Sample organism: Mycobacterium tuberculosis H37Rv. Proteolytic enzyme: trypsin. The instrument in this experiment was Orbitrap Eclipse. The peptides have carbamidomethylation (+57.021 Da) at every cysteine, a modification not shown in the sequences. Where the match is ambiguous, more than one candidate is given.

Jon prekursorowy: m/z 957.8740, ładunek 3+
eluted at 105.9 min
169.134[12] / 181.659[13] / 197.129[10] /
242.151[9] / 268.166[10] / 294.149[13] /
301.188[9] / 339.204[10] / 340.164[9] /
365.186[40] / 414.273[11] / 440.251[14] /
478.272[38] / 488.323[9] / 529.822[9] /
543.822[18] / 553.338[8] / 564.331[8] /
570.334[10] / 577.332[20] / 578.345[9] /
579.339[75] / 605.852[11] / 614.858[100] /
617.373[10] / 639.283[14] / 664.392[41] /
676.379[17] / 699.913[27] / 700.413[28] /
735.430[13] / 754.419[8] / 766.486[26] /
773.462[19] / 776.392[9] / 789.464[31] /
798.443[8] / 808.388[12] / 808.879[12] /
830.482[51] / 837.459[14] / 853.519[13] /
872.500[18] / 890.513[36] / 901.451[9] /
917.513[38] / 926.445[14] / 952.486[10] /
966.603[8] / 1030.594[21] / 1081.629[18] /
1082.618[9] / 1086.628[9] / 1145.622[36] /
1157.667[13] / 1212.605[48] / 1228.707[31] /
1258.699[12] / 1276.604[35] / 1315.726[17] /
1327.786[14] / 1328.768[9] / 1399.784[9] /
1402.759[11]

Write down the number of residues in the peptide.
30 residues long.

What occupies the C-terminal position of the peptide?
Lysine, symbol K.

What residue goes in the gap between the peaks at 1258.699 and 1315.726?
Gap 57.027: glycine (G), residue mass 57.021.

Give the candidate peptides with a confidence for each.
TAPVHAVITPVAAVAASGIDLSGPVVIAM(+15.99)K (99%)

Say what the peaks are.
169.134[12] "internal-PV-CO" / 181.659[13] "n/a" / 197.129[10] "internal-PV" /
242.151[9] "a3" / 268.166[10] "internal-APV" / 294.149[13] "y2" /
301.188[9] "y3-CH4SO" / 339.204[10] "internal-PVAA" / 340.164[9] "n/a" /
365.186[40] "y3" / 414.273[11] "y4-CH4SO" / 440.251[14] "n/a" /
478.272[38] "y4" / 488.323[9] "n/a" / 529.822[9] "n/a" /
543.822[18] "b11 2+" / 553.338[8] "n/a" / 564.331[8] "n/a" /
570.334[10] "b12-H2O 2+" / 577.332[20] "y5" / 578.345[9] "n/a" /
579.339[75] "b12 2+" / 605.852[11] "b13-H2O 2+" / 614.858[100] "b13 2+" /
617.373[10] "n/a" / 639.283[14] "n/a" / 664.392[41] "b14 2+" /
676.379[17] "b7" / 699.913[27] "b15 2+" / 700.413[28] "b15 2+ iso1" /
735.430[13] "b16 2+" / 754.419[8] "n/a" / 766.486[26] "y8-CH4SO" /
773.462[19] "y7" / 776.392[9] "n/a" / 789.464[31] "b8" /
798.443[8] "b18-H2O 2+" / 808.388[12] "n/a" / 808.879[12] "n/a" /
830.482[51] "y8" / 837.459[14] "n/a" / 853.519[13] "y9-CH4SO" /
872.500[18] "b9-H2O" / 890.513[36] "b9" / 901.451[9] "n/a" /
917.513[38] "y9" / 926.445[14] "n/a" / 952.486[10] "n/a" /
966.603[8] "y10-CH4SO" / 1030.594[21] "y10" / 1081.629[18] "y11-CH4SO" /
1082.618[9] "n/a" / 1086.628[9] "b11" / 1145.622[36] "y11" /
1157.667[13] "b12" / 1212.605[48] "n/a" / 1228.707[31] "b13" /
1258.699[12] "y12" / 1276.604[35] "n/a" / 1315.726[17] "y13" /
1327.786[14] "b14" / 1328.768[9] "n/a" / 1399.784[9] "n/a" /
1402.759[11] "y14"

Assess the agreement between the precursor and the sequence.
Calculation gives m/z 957.8719, hence an error of +2.2 ppm.

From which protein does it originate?
Possible membrane protein (Rv1230c, O86313), residues 54 to 83.

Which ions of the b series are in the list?
b7, b8, b9, b11, b12, b13, b14, b15 and b16.

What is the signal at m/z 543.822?
The ion at m/z 543.822 is b11 2+, corresponding to the first 11 residues (TAPVHAVITPV), charge 2+.